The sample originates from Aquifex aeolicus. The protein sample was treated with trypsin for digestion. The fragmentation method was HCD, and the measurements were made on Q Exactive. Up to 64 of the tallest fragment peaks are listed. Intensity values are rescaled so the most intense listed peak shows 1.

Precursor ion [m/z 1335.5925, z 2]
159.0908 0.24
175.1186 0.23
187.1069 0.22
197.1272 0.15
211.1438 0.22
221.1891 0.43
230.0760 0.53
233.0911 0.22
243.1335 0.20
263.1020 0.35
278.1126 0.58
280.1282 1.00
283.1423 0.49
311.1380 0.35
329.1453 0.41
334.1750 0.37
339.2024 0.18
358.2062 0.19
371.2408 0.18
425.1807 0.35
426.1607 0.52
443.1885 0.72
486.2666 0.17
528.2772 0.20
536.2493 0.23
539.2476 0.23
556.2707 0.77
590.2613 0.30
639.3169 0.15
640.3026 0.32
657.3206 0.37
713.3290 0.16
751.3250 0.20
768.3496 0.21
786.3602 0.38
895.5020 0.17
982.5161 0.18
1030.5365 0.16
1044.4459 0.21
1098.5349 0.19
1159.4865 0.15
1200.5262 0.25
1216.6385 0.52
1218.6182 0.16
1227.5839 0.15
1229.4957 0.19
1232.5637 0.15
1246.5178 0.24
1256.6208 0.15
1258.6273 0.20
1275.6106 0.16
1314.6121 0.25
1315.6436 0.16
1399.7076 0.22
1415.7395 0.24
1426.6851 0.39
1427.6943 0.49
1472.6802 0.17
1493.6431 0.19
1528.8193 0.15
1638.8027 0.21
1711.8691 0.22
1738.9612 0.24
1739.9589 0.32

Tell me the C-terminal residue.
Phenylalanine, F.

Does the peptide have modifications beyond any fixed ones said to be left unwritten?
No, nothing to report.

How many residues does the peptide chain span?
23 residues long.

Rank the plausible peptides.
- DNVNLTEEEDSYTDVGLSVFYNF - firm

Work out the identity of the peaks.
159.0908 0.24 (unknown)
175.1186 0.23 (unknown)
187.1069 0.22 (int. SV)
197.1272 0.15 (unknown)
211.1438 0.22 (unknown)
221.1891 0.43 (unknown)
230.0760 0.53 (b2)
233.0911 0.22 (unknown)
243.1335 0.20 (unknown)
263.1020 0.35 (y2-NH3)
278.1126 0.58 (int. YN)
280.1282 1.00 (y2)
283.1423 0.49 (unknown)
311.1380 0.35 (b3-H2O)
329.1453 0.41 (b3)
334.1750 0.37 (int. SVF)
339.2024 0.18 (unknown)
358.2062 0.19 (unknown)
371.2408 0.18 (unknown)
425.1807 0.35 (b4-H2O)
426.1607 0.52 (b4-NH3)
443.1885 0.72 (b4)
486.2666 0.17 (unknown)
528.2772 0.20 (a5)
536.2493 0.23 (unknown)
539.2476 0.23 (b5-NH3)
556.2707 0.77 (b5)
590.2613 0.30 (y4)
639.3169 0.15 (b6-H2O)
640.3026 0.32 (b6-NH3)
657.3206 0.37 (b6)
713.3290 0.16 (unknown)
751.3250 0.20 (unknown)
768.3496 0.21 (b7-H2O)
786.3602 0.38 (b7)
895.5020 0.17 (unknown)
982.5161 0.18 (unknown)
1030.5365 0.16 (unknown)
1044.4459 0.21 (b9)
1098.5349 0.19 (unknown)
1159.4865 0.15 (b10)
1200.5262 0.25 (unknown)
1216.6385 0.52 (unknown)
1218.6182 0.16 (unknown)
1227.5839 0.15 (unknown)
1229.4957 0.19 (b11-NH3)
1232.5637 0.15 (unknown)
1246.5178 0.24 (b11)
1256.6208 0.15 (unknown)
1258.6273 0.20 (unknown)
1275.6106 0.16 (unknown)
1314.6121 0.25 (unknown)
1315.6436 0.16 (unknown)
1399.7076 0.22 (unknown)
1415.7395 0.24 (unknown)
1426.6851 0.39 (unknown)
1427.6943 0.49 (unknown)
1472.6802 0.17 (unknown)
1493.6431 0.19 (unknown)
1528.8193 0.15 (unknown)
1638.8027 0.21 (unknown)
1711.8691 0.22 (unknown)
1738.9612 0.24 (unknown)
1739.9589 0.32 (unknown)

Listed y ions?
y2 and y4.

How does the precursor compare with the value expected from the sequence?
Calc. m/z 1335.5901, error +1.8 ppm.